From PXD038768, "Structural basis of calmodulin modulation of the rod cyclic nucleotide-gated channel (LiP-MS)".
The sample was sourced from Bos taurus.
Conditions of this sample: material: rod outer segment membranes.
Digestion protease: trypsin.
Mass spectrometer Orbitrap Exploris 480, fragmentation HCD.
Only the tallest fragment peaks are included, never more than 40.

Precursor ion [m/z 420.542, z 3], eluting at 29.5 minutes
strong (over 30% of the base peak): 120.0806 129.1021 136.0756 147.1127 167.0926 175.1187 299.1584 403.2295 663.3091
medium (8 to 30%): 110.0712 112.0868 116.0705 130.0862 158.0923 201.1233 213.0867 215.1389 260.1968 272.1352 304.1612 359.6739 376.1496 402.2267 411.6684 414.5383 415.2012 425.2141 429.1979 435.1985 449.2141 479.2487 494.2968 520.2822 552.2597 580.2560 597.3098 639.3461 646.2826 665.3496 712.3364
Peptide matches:
  RDYIDH(+57.02)VER (0.90)
Explained intensity: 47%; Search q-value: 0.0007; Protein match: S-arrestin (SAG, P08168); Position in protein: 29-37; Protein's organism: Bos taurus; Neutral mass: 1258.604 Da
Annotated peaks:
  175.1187 y1
  663.3091 b5
  403.2295 y3
  136.0756 immonium Y
  299.1584 y4^2+
  110.0712 immonium H
  435.1985 b3
  429.1979 b6^2+
  597.3098 y4
  414.5383 prec-H2O^3+
  272.1352 b2
  304.1612 y2
  712.3364 y5
  112.0868 immonium R-NH3
  646.2826 b5-NH3
  552.2597 y8^2+
  158.0923 y1-NH3